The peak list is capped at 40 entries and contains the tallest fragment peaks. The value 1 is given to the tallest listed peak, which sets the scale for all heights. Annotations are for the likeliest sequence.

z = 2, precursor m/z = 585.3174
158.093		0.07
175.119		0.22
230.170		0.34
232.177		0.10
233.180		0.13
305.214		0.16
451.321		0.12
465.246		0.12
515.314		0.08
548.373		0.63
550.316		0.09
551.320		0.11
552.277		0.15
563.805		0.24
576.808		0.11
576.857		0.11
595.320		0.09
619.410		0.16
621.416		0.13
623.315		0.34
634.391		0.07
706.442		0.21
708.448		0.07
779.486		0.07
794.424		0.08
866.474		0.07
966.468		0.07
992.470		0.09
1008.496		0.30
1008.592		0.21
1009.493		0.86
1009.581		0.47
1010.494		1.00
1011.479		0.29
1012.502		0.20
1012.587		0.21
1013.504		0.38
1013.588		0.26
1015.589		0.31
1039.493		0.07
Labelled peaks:
y1 +R: 175.119
y1-17: 158.093
precursor-17(2+): 576.808
whole tag: 305.214
Peptide call: [+304.2071]-GLGTC[+57.0215]TTR - possible

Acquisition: Source organism: Mus musculus. Conditions of this sample: extract: streptavidin-enriched biotinylated proteins; fraction: fraction 6. Protease: trypsin. Acquired with HCD fragmentation.